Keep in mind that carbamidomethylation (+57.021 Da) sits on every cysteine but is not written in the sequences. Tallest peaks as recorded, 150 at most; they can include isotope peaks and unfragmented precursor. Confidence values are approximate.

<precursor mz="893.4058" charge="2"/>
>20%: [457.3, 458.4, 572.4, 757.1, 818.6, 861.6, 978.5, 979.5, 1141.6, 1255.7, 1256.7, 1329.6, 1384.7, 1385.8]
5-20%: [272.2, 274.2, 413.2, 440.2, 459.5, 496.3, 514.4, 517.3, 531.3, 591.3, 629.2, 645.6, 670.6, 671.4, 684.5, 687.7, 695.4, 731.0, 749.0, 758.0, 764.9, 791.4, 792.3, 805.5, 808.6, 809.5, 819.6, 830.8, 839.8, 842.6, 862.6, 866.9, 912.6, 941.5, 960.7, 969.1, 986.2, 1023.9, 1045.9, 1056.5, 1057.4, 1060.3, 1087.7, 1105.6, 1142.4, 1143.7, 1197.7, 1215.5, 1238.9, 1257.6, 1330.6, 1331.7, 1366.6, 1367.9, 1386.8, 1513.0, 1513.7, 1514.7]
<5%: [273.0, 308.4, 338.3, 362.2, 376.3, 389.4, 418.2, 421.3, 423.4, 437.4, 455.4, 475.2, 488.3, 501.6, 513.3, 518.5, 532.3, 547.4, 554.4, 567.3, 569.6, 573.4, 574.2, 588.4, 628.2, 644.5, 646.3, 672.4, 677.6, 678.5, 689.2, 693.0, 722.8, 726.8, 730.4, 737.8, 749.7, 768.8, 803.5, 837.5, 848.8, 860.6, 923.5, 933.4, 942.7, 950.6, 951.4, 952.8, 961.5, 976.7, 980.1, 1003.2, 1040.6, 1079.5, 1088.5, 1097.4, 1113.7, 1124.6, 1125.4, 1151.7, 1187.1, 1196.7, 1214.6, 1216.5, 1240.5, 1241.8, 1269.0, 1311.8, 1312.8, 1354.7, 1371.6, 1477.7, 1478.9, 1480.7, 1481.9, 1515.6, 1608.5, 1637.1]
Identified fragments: 457.3: y4; 757.1: y12++; 572.4: y5; 1255.7: y10; 1256.7: y10 M+1; 978.5: y8; 1384.7: y11; 818.6: y7; 1385.8: y11 M+1; 458.4: y4 M+1; 1329.6: b10; 1141.6: y9; 1366.6: y11-H2O; 819.6: y7 M+1; 272.2: y2; 514.4: b4-NH3; 1330.6: b10 M+1; 791.4: b6-NH3; 671.4: y6; 1197.7: b9-NH3; 531.3: b4; 1142.4: y9 M+1; 274.2: b2; 792.3: b6-NH3 M+1; 1514.7: b12; 808.6: b6; 513.3: b4-H2O; 573.4: y5 M+1; 1515.6: b12 M+1; 672.4: y6 M+1; 1214.6: b9
Best match: CIKENYCFVDGQPR (prob. 99%)
Formula: C76H116N22O24S2
Precursor error: -0.2 ppm
Intensity explained: 49%
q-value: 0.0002
Residues whose order the peaks leave open: C1-I2, G11-Q12, P13-R14

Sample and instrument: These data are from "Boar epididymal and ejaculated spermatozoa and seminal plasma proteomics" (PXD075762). In terms of species, the sample is from Sus scrofa domesticus. Sample conditions: strain: Pietrain; material: epididymal spermatozoa; health: mature fertile; fraction: gel band 15; extract: SDS extraction, SDS-PAGE in-gel tryptic digest. Peptides were generated by digestion with trypsin. Which instrument and fragmentation? LTQ Orbitrap Velos and CID. Fragment masses are of low resolution, good to about 0.5 m/z.